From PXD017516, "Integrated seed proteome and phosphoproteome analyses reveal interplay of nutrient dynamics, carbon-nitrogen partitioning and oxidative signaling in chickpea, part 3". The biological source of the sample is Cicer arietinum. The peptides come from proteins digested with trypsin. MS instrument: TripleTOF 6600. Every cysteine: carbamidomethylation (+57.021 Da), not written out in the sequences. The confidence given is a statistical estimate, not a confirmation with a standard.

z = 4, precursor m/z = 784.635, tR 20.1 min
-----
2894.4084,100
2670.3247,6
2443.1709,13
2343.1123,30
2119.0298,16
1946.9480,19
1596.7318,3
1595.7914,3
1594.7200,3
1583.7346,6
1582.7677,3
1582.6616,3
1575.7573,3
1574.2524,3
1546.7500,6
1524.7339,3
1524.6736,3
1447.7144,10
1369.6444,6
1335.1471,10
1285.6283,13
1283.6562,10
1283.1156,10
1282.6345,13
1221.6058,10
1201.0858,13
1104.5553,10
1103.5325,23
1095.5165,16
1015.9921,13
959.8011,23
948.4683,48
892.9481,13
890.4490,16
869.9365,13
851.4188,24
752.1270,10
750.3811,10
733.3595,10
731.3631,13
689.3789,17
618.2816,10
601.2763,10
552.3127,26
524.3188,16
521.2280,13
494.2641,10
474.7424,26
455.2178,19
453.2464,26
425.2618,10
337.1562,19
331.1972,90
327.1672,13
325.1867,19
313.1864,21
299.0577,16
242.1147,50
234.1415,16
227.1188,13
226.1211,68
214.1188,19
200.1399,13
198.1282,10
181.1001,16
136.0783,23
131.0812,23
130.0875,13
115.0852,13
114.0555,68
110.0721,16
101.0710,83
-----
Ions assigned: y(26) (2894.41); y(3) (331.20); imm(Q) (101.07); b(1) (114.06); internal-QP (226.12); b(2) (242.11); y(8) (948.47); y(21) (2343.11); internal-QPQV (453.25); internal-PQVQV (552.31); y(8)^2 (474.74); y(7) (851.42); imm(Y) (136.08); y(20)^2 (1103.53); y(3)-18 (313.19); a(2) (214.12); internal-PQV (325.19); y(17) (1946.95); internal-PQVQVH (689.38); imm(H) (110.07); y(2) (234.14); b(16)^2 (890.45); y(19) (2119.03); internal-PTQ (327.17); y(23)^2 (1285.63); y(1)-17 (130.09); y(15)^2 (869.94); y(6)-17 (733.36); y(4) (494.26); y(6) (750.38); y(22)^2 (1221.61); y(24)^2 (1335.15); y(26)^2 (1447.71); y(14) (1582.77)
Call: [Acetyl]-AQPQVQVHSTAAHRPETGSYPTQQYPSK
Probability: 99%
Molecular formula: C136H207N41O45
Protein match: P24 oleosin (LOC101509783, A0A1S2XJM3)
Location: 2-29
Protein's organism: Cicer arietinum
Observed mass: 3134.511 Da
Residues the ladder does not order: P3-Q4, T10-A11, A12-H13, P15-E16, T17-Y20, S27-K28